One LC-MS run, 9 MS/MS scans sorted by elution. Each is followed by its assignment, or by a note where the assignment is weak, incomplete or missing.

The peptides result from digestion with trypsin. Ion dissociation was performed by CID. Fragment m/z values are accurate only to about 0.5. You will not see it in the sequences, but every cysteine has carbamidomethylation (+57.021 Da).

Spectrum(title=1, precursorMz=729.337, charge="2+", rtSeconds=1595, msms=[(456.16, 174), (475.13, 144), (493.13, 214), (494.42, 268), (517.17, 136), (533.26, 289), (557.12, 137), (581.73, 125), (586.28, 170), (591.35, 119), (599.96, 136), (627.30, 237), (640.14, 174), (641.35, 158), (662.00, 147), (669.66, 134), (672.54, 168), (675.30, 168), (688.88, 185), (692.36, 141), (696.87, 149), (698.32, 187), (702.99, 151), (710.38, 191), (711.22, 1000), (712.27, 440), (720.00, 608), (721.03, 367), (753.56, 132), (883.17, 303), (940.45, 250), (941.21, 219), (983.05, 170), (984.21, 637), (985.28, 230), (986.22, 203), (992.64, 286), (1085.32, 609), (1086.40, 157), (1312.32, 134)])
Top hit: TGTLTTN(+0.98)QM(+15.99)SVCK
Match probability: 55%
Close rivals: TGTLTTNQ(+0.98)M(+15.99)SVCK - 40%
These differ only in where the modification sits.
Identified fragments for the first candidate: 456.16 (b5-18); 475.13 (y4-18); 493.13 (y4); 557.12 (b6-18); 599.96 (y10^2); 640.14 (y5); 720.00 (p-18^2); 883.17 (y7); 984.21 (y8); 985.28 (y8 M+1); 1085.32 (y9); 1086.40 (y9 M+1)

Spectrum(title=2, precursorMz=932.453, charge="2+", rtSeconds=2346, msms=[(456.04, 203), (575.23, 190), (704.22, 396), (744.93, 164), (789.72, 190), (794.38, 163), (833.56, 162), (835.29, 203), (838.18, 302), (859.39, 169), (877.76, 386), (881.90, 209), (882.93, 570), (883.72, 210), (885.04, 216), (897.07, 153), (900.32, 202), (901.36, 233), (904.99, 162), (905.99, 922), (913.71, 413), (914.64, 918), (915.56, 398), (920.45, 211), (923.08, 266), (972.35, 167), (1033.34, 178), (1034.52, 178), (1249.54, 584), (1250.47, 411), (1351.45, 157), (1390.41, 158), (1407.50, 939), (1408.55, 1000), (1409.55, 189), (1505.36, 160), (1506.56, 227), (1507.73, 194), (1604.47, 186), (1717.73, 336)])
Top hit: AVN(+0.98)AVGTSENSQ(+0.98)ESEVIK
Match probability: 65%
Close rivals: AVNAVGTSENSQ(+0.98)ESEVIK at M+1 - 20%
The 1 Da shift has two readings: isotope or deamidation.
Identified fragments for the first candidate: 456.04 (b5); 575.23 (y5); 704.22 (y6); 789.72 (y15^2); 833.56 (y7); 897.07 (y17^2); 920.45 (y8); 1034.52 (y9); 1250.47 (y11); 1351.45 (y12); 1390.41 (y13-18); 1408.55 (y13); 1409.55 (y13 M+1); 1505.36 (b15); 1604.47 (b16); 1717.73 (b17)

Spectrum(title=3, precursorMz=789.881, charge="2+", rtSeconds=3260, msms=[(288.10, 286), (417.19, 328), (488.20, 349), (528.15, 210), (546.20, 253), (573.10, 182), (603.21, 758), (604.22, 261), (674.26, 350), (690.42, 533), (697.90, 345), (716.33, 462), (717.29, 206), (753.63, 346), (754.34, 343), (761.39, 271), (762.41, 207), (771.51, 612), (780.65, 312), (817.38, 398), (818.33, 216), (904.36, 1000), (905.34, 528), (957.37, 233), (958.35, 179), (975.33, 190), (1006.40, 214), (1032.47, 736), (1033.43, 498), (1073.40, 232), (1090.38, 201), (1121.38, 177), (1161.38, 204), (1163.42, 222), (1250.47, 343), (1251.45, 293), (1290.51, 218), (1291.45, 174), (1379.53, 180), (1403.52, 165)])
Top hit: VVESMQSTLDAEIR at M+1
Match probability: 90%
Close rivals: none
Identified fragments: 288.10 (y2); 417.19 (y3); 488.20 (y4); 528.15 (b5-18); 546.20 (b5); 603.21 (y5); 604.22 (y5 M+1); 674.26 (b6); 690.42 (y12^2); 716.33 (y6); 717.29 (y6 M+1); 761.39 (b7); 780.65 (p-18^2); 817.38 (y7); 818.33 (y7 M+1); 904.36 (y8); 905.34 (y8 M+1); 957.37 (b9-18); 975.33 (b9); 1032.47 (y9); 1033.43 (y9 M+1); 1073.40 (b10-17); 1090.38 (b10); 1161.38 (b11); 1163.42 (y10); 1250.47 (y11); 1251.45 (y11 M+1); 1290.51 (b12); 1291.45 (b12 M+1); 1379.53 (y12); 1403.52 (b13)

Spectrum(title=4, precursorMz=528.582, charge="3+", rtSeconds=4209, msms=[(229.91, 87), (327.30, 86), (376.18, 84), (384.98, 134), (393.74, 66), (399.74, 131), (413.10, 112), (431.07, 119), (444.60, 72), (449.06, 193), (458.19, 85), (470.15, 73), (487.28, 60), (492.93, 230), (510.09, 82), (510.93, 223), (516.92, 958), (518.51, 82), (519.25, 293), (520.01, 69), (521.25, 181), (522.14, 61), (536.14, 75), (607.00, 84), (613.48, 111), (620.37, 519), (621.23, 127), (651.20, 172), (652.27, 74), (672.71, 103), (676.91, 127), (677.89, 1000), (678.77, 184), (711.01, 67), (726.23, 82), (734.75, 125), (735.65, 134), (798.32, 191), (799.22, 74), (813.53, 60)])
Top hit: N(+0.98)NDGRIDFDEFLK
Match probability: 50%
Close rivals: NN(+0.98)DGRIDFDEFLK - 45%
These differ only in where the modification sits.
Identified fragments for the first candidate: 229.91 (b2); 327.30 (b6-18^2); 393.74 (b7^2); 399.74 (y6^2); 458.19 (b8-18^2); 519.25 (y4-17); 536.14 (y4); 620.37 (y10^2); 651.20 (y5); 652.27 (y5 M+1); 677.89 (y11^2); 734.75 (y12^2); 798.32 (y6); 799.22 (y6 M+1)

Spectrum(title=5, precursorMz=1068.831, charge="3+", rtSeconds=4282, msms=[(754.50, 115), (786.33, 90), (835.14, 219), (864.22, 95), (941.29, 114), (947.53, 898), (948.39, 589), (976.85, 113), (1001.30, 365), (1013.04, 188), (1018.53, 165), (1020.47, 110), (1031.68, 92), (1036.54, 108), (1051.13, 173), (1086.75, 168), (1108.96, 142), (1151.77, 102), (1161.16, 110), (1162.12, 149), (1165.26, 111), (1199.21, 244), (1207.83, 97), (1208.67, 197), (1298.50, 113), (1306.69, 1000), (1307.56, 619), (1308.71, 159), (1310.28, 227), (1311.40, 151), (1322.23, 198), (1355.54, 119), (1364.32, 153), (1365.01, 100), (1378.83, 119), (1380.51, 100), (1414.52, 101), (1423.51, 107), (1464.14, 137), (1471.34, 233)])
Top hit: IYAEDPDNNFMPGAGPLVHLSTPSADMSTR at M+1
Match probability: 25%
Close rivals: IYAEDPDNN(+0.98)FMPGAGPLVHLSTPSADMSTR - 10%; IYAEDPDN(+0.98)NFMPGAGPLVHLSTPSADMSTR - 5%
Identified fragments for the first candidate: 786.33 (b7-18); 835.14 (y16^2); 864.22 (y8); 947.53 (y19^2); 1013.04 (y20^2); 1086.75 (y21^2); 1306.69 (y25^2); 1364.32 (y26^2); 1464.14 (y28^2)

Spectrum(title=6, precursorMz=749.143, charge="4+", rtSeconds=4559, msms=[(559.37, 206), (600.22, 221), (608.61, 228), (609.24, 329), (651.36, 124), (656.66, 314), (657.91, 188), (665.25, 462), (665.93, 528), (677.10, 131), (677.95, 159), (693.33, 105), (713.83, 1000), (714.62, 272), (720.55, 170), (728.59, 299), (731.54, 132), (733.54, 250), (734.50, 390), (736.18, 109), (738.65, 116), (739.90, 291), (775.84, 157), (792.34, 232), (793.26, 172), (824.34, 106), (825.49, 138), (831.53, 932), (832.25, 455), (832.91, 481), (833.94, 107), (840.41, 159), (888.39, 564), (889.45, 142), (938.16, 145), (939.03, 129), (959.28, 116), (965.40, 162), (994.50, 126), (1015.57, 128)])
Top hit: unidentified

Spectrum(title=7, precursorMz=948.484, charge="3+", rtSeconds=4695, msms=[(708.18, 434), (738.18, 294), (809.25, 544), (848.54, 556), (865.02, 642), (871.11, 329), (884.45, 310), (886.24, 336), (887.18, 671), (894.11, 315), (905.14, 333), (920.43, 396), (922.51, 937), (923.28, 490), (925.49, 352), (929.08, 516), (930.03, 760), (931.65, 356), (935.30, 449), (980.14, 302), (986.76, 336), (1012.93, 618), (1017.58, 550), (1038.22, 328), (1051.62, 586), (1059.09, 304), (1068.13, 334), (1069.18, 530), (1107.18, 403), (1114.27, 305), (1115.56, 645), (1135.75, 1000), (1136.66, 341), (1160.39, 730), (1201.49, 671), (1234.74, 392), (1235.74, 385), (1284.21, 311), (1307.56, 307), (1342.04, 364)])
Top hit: NEITLQWTKPVYDGGSMITGYIVEK at M+1
Match probability: 80%
Close rivals: none
Identified fragments: 708.18 (y6); 809.25 (y7); 865.02 (y16^2); 922.51 (y8); 929.08 (y17^2); 1017.58 (b18^2); 1068.13 (b19^2); 1234.74 (b22^2); 1284.21 (b23^2)

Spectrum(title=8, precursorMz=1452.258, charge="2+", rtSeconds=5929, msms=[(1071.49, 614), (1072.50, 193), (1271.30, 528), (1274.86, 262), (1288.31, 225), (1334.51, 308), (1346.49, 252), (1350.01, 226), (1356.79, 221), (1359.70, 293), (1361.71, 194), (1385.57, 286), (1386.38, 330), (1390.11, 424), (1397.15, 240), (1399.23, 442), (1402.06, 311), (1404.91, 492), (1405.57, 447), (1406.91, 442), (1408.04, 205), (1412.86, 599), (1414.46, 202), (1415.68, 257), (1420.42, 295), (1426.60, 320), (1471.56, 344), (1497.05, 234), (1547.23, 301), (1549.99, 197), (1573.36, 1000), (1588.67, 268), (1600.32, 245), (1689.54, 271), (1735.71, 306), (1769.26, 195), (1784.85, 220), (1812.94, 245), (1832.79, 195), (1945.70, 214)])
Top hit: none found

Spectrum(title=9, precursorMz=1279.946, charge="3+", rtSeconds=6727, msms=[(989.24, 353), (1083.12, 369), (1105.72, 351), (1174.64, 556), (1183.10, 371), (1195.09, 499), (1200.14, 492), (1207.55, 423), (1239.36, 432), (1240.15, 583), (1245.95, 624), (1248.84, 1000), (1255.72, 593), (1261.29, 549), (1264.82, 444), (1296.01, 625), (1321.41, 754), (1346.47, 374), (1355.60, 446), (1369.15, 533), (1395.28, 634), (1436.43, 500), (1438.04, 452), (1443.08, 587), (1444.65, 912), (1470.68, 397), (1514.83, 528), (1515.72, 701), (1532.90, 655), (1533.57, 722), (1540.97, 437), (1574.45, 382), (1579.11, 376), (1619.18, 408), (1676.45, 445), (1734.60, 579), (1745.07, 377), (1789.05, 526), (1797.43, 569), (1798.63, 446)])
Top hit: not identified